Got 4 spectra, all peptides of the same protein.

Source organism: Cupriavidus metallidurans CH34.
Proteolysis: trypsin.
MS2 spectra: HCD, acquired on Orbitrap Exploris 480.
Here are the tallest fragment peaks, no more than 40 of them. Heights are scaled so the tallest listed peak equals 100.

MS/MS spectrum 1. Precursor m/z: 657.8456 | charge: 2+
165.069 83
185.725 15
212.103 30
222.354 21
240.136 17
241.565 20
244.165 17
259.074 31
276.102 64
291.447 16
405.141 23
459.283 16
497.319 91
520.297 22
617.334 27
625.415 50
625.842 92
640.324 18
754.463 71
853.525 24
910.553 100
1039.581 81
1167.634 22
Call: M[Oxidation]QEGVEKPRPK (prob. 99%)
Fragment matches: 212.103: b2-CH4SO | 244.165: y2 | 259.074: b2-NH3 | 276.102: b2 | 405.141: b3 | 497.319: y4 | 520.297: y9^2+ | 625.415: y5 | 625.842: parent-CH4SO^2+ | 754.463: y6 | 853.525: y7 | 910.553: y8 | 1039.581: y9 | 1167.634: y10

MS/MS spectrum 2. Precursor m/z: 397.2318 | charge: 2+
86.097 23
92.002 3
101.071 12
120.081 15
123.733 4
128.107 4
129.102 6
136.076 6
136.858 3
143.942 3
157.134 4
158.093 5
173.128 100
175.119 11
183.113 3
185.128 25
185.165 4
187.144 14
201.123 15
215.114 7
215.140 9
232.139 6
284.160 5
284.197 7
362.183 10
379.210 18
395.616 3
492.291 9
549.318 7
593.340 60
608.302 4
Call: TVTIFGR (prob. 99%)
Fragment matches: 86.097: imm(L/I) | 120.081: imm(F) | 158.093: y1-NH3 | 173.128: a2 | 175.119: y1 | 183.113: b2-H2O | 187.144: int TI-CO | 201.123: b2 | 215.114: y2-NH3 | 215.140: int TI | 232.139: y2 | 284.160: b3-H2O | 362.183: y3-NH3 | 379.210: y3 | 492.291: y4 | 593.340: y5

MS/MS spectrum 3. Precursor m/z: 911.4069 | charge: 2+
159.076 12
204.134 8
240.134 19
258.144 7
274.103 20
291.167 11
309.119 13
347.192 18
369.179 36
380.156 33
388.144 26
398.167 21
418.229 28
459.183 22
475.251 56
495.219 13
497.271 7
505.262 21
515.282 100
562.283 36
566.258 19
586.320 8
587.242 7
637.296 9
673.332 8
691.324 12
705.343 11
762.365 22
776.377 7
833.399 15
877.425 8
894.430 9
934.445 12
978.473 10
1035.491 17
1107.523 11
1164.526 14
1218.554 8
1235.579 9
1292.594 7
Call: [Carbamidomethyl]-TDNAQQETTAAESPSSK (prob. 85%)
Fragment matches: 159.076: b1 | 274.103: b2 | 388.144: b3 | 418.229: y4 | 459.183: b4 | 505.262: y5 | 587.242: b5 | 705.343: y7 | 776.377: y8 | 877.425: y9 | 978.473: y10 | 1107.523: y11 | 1218.554: y12-NH3 | 1235.579: y12

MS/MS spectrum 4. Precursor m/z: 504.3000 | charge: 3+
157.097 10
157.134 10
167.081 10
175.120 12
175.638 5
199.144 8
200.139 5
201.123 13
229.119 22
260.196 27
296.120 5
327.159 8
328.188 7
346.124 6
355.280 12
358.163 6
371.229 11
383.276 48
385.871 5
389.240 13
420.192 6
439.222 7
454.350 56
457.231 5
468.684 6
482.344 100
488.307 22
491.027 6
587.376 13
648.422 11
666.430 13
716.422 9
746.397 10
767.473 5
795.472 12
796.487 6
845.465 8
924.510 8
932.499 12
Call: RILVPSEEVVEIK (prob. 99%)
Fragment matches: 199.144: int VV | 201.123: int EV-CO | 229.119: int EV | 260.196: y2 | 328.188: int EVV | 346.124: int SEE | 355.280: a3 | 358.163: int EEV | 371.229: y3-H2O | 383.276: b3 | 389.240: y3 | 454.350: a4 | 457.231: int EEVV | 482.344: b4 | 488.307: y4 | 587.376: y5 | 648.422: b6-H2O | 666.430: b6 | 716.422: y6 | 767.473: a7 | 795.472: b7 | 845.465: y7 | 924.510: b8 | 932.499: y8

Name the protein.
Transcription termination/antitermination protein NusG (nusG, Q1LI15).

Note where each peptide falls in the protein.
TDNAQQETTAAESPSSK (2-18), RILVPSEEVVEIK (53-65), MQEGVEKPRPK (127-137), TVTIFGR (173-179).

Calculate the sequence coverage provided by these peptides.
The peptides include 48 of the 193 residues of the protein (25%).